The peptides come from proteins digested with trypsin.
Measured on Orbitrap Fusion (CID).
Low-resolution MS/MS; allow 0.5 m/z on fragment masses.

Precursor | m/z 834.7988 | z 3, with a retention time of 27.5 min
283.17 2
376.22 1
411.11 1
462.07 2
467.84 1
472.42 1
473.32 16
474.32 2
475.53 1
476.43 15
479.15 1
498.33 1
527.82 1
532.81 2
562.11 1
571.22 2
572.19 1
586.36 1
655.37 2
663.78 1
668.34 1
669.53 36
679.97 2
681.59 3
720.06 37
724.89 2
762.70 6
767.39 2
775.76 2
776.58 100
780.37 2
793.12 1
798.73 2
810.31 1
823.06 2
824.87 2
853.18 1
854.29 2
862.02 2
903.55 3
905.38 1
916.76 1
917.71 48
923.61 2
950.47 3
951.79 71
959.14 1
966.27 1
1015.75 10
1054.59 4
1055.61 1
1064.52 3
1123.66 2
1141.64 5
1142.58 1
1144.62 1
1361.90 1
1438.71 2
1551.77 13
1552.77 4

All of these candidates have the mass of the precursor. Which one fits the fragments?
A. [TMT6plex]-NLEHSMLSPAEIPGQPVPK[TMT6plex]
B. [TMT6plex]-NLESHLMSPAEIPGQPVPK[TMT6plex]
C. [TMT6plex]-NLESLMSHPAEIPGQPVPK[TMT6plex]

B, which is [TMT6plex]-NLESHLMSPAEIPGQPVPK[TMT6plex]. A count of matched b and y ions gives 29 for A, 31 for B and 26 for C.

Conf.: almost certain, 99%
Ion assignments: 473.32 = y2, 669.53 = y4, 951.79 = y7, 476.43 = y7^2, 681.59 = y11^2, 1054.59 = b7, 1141.64 = b8, 720.06 = b11^2, 1551.77 = b12, 776.58 = b12^2, 917.71 = b15^2, 1015.75 = b17^2, 780.37 = y5-17, 474.32 = y2 13C, 1055.61 = b7 13C, 1142.58 = b8 13C, 1552.77 = b12 13C